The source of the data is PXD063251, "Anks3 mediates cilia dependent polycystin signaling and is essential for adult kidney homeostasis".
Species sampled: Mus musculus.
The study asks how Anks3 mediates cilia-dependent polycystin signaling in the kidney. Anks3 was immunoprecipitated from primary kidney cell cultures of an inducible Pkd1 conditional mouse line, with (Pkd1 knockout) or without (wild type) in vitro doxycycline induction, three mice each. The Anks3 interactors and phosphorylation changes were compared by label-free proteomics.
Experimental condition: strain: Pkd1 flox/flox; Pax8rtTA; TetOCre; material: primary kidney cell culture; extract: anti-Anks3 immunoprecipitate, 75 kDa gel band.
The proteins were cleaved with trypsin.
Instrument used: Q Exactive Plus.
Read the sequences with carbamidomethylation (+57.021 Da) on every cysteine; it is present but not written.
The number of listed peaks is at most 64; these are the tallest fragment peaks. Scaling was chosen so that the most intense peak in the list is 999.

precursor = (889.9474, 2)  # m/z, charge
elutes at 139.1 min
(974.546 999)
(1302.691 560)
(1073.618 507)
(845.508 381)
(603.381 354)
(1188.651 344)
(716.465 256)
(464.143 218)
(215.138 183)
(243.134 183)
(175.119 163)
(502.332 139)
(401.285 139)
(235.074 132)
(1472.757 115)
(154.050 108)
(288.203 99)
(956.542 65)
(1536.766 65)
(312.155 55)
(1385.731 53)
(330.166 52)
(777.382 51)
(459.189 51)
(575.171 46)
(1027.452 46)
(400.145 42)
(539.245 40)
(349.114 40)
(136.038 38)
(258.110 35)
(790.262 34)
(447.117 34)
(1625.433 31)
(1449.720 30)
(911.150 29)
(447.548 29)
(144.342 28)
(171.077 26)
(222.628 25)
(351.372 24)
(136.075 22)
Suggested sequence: LESM[Oxidation]NDVEELTTLLR
P(correct): 0.99
Lower-ranked matches: none found
Elemental formula: C74H127N19O29S
Error: +1.9 ppm
From protein: Smoothelin (Smtn, Q921U8)
Protein positions: 86-100
Taxon: Mus musculus
Identified fragments: 974.546 [y8+], 1302.691 [y11+], 1073.618 [y9+], 845.508 [y7+], 603.381 [y5+], 1188.651 [y10+], 716.465 [y6+], 464.143 [internal-SM[Oxidation]ND], 215.138 [a2+], 243.134 [b2+], 175.119 [y1+], 502.332 [y4+], 401.285 [y3+], 235.074 [internal-SM[Oxidation]], 1472.757 [y13-CH4SO+], 288.203 [y2+], 956.542 [y8-H2O+], 1536.766 [y13+], 312.155 [b3-H2O+], 1385.731 [y12-CH4SO+], 330.166 [b3+], 459.189 [b4-H2O+], 1449.720 [y12+]